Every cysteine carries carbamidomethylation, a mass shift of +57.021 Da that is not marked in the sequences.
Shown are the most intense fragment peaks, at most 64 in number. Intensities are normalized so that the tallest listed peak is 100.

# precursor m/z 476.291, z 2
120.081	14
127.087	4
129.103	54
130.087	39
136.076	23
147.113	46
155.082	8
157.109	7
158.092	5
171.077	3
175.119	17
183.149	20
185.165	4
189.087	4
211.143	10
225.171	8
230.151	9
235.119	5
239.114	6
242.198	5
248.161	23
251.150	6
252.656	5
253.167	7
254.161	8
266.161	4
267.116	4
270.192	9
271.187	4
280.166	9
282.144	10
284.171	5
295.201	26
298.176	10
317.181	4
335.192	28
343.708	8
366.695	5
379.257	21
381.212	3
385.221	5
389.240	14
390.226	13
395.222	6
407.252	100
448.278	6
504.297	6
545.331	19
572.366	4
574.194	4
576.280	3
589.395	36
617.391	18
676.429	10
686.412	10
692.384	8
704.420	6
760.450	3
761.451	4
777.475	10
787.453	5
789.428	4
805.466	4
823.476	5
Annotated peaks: y1+ = 147.113; y2+ = 248.161; y3+ = 335.192; y4+ = 448.278; y5+ = 545.331; b2+ = 270.192; b3+ = 407.252; b4++ = 252.656; b5+ = 617.391; b6+ = 704.420; b7+ = 805.466; y1-H2O+ = 129.103; y1-NH3+ = 130.087; y2-H2O+ = 230.151; y3-H2O+ = 317.181; b2-NH3+ = 253.167; b3-H2O+ = 389.240; b3-NH3+ = 390.226; b6-H2O+ = 686.412; b6-H2O++ = 343.708; b7-H2O+ = 787.453; a2+ = 242.198; a3+ = 379.257; a5+ = 589.395; a6+ = 676.429; a7+ = 777.475; internal-ST-H2O = 171.077; internal-PL-CO = 183.149; internal-ST = 189.087; internal-PL = 211.143; internal-HP = 235.119; internal-LH = 251.150; internal-PLS-H2O = 280.166; internal-PLS = 298.176
Match: RLHPLSTK (confidence 99%)
Modified residues: none
Chemical formula: C42H74N14O11
Theoretical neutral mass: 950.5661 Da
Bonds covered: 6 of 7
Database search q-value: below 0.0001

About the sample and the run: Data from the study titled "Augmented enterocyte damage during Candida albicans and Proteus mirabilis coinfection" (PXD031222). Organisms in this study: Candida albicans and Proteus mirabilis HI4320. Pellets were bead-beaten in SDS lysis buffer; supernatants were concentrated on C4 SPE. Proteins were reduced, alkylated, acetone-precipitated and digested with trypsin/LysC. Nano-LC on a 50 cm C18 column, positive ESI, Q Exactive HF data-dependent Top15 HCD, label-free. Sample details: strain: HI4320; medium: KBM cell culture medium; treatment: none (unconditioned medium); time: 5 h. The peptides come from proteins digested with trypsin. Data acquired on Q Exactive HF.